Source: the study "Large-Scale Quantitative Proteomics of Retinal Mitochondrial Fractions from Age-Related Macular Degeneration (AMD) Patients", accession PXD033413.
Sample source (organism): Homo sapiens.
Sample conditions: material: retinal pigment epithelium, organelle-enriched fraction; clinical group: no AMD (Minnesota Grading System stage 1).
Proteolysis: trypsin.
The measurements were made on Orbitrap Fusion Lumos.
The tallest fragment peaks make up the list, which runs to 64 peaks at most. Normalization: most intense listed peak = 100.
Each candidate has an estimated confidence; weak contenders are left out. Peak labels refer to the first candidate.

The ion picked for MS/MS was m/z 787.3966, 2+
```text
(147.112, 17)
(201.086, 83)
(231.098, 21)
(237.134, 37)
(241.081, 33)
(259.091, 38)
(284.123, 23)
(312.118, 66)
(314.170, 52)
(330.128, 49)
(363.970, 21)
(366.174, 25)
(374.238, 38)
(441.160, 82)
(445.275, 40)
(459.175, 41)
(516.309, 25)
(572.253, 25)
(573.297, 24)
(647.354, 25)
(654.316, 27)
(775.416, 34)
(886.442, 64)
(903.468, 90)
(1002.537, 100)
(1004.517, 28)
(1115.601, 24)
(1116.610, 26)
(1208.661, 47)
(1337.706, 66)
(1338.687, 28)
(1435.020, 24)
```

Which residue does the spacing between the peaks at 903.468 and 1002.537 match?
Difference 99.069, in line with valine (V) (residue mass 99.068).

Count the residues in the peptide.
14 residues in total.

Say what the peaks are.
147.112 (y1), 201.086 (internal-EA), 231.098 (a2), 241.081 (b2-H2O), 259.091 (b2), 312.118 (b3-H2O), 314.170 (internal-AEL), 330.128 (b3), 374.238 (y3), 441.160 (b4-H2O), 445.275 (y4), 516.309 (y5), 572.253 (b5), 647.354 (y6), 775.416 (y7), 886.442 (y8-NH3), 903.468 (y8), 1002.537 (y9)

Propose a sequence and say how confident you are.
EEAELVQQMAANIK
ID confidence: high
Alternatives: nothing close

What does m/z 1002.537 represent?
You are looking at y9 at m/z 1002.537, which corresponds to the last 9 residues (VQQMAANIK), charge 1+.

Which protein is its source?
Transmembrane protein 120B (TMEM120B, A0PK00), residues 71 to 84.

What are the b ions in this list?
b2, b3 and b5.

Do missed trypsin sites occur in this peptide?
The peptide contains none.